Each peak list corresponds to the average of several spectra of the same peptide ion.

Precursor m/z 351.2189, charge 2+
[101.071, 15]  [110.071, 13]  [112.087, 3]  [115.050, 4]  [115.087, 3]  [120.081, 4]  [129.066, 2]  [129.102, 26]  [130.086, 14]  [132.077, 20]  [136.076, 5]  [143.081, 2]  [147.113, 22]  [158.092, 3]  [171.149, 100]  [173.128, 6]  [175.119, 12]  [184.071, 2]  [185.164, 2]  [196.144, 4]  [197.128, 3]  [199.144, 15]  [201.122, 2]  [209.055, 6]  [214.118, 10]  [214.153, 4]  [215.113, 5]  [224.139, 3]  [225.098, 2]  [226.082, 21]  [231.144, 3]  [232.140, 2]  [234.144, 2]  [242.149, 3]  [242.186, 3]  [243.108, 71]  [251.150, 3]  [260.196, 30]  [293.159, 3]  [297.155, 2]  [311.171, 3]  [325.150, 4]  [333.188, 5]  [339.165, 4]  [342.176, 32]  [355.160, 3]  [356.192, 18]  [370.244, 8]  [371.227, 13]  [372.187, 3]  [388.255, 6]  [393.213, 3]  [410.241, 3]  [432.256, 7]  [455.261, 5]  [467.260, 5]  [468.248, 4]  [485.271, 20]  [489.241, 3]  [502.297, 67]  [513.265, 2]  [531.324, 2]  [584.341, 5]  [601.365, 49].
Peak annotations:
- y1, 175.119
- y3, 333.188
- y4, 432.256
- b2, 199.144
- y1-NH3, 158.092
- y5-H2O, 485.271
- y6-H2O, 584.341
- a2, 171.149
- a3, 242.186
- R-NH3 immonium, 112.087
Proposed sequence: VVAVSAR (0.99)
Formula: C30H56N10O9
Theoretical neutral mass: 700.4232 Da
Matched intensity: 24%
Bond coverage: 4 of 6
Taxon: Escherichia coli

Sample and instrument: The analysed material came from Escherichia coli. Fragmentation technique: HCD.